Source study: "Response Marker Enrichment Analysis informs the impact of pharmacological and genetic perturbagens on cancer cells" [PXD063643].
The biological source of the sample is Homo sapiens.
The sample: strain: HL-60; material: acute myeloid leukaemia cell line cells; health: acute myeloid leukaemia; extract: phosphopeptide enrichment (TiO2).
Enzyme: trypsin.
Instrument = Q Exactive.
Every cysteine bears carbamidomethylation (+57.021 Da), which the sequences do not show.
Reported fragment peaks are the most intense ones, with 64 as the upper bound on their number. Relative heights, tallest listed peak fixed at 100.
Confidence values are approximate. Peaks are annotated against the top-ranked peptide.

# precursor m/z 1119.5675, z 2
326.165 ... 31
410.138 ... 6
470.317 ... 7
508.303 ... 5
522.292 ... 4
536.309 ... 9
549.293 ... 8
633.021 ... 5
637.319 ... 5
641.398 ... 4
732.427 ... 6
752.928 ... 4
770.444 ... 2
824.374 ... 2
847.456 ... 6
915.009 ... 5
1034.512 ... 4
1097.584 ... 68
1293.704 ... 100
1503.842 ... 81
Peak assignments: y6 (641.398), y7 +E (770.444), y10 +PTE (1097.584), y10(2+) (549.293), y12 +PV (1293.704), y14 +PL (1503.842), y17(2+) +PLD (915.009), b3 +S[Phospho]EL (410.138), b5-H3PO4 (522.292), b6-H3PO4 (637.319), b8-H3PO4 (847.456), PLDPL internal (536.309)
Assignment: S[Phospho]ELPLDPLPVPTEEGNPLLK
Confidence in the match: 0.90
Alternatives: -
Chemical formula: C98H161N22O35P | Monoisotopic mass: 2237.1232 Da | Precursor error: -1.2 ppm | Precursor neutral mass: 2237.120 Da | Residues whose order the peaks leave open: S1-L3, P4-D6, P7-L8, P9-V10, P11-E13, G15-K20